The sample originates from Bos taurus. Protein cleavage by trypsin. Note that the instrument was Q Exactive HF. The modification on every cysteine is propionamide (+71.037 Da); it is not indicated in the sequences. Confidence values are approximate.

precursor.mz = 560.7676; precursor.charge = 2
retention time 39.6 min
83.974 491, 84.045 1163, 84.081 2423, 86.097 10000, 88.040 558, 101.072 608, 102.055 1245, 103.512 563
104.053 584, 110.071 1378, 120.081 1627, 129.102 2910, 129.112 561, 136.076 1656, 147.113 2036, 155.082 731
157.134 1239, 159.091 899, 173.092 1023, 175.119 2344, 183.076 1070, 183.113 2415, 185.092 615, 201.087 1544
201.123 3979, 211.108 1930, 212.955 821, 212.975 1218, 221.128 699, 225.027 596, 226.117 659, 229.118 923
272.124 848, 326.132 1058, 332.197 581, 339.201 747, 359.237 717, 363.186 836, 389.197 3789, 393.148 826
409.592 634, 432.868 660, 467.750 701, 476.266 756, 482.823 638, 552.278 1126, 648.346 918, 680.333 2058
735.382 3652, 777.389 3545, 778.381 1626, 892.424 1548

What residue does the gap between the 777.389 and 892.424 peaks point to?
For a gap of 115.035, the match is aspartate (D), with residue mass 115.027.

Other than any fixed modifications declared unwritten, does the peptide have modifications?
No modification to report.

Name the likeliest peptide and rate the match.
{"EVDPGAEFTR": "99%"}

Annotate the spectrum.
y1 175.12, y4 552.28, y6 680.33, y7 777.39, y7^2+ 389.20, y8 892.42, b2 229.12, b2-18 211.11, b3-18 326.13, a1 102.06, a2 201.12, internal-PGA 226.12, imm(E-18) 84.05, imm(D) 88.04, imm(F) 120.08

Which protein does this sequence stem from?
Tubulointerstitial nephritis antigen (TINAG, Q3SZI1), residues 28 to 37.